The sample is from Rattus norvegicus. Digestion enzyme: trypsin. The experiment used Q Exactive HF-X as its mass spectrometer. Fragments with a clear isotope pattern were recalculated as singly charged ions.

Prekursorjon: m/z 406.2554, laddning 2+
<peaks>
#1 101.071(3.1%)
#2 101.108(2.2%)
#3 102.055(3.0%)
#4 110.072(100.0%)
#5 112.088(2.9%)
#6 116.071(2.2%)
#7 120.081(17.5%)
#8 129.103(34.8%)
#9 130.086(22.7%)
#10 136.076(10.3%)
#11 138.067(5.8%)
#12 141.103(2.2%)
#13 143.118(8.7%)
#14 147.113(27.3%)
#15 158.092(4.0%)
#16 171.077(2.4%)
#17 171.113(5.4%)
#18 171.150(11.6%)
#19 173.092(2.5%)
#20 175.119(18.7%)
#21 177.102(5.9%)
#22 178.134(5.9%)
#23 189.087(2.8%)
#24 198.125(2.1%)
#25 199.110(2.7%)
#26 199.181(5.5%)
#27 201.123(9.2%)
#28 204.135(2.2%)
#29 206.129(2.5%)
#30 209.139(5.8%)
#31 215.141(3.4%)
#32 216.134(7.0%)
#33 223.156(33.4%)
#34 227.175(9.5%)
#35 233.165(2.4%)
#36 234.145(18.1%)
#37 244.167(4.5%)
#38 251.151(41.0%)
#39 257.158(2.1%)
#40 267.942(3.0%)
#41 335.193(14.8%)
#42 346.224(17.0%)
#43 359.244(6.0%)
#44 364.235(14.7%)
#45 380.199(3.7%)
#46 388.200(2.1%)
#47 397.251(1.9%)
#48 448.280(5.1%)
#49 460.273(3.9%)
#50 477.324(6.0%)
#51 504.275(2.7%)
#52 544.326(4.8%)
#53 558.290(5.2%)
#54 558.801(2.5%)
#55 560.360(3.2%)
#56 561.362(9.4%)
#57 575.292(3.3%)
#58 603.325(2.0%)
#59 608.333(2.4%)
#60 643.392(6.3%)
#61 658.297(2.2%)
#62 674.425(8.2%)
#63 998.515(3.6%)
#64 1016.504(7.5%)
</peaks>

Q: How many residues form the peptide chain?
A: Its length is 7 residues.

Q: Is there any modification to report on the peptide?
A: No, there is none to report.

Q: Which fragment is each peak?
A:
147.113: y1
234.145: y2
335.193: y3
448.280: y4
561.362: y5
251.151: b2
364.235: b3
477.324: b4
129.103: y1-H2O
130.086: y1-NH3
216.134: y2-H2O
346.224: b3-H2O
560.360: b5-H2O
223.156: a2
397.251: precursor-H2O 2+
171.077: int TS-H2O
189.087: int TS
199.181: int LL-CO
215.141: int LT
227.175: int LL
101.108: immonium K
110.072: immonium H

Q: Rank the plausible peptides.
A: HLLLTSK
How sure: near certain, 99%

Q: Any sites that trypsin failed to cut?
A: No missed cleavages.

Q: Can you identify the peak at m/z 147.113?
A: The peak at m/z 147.113 comes from y1, that is, the last residue (K), charge 1+.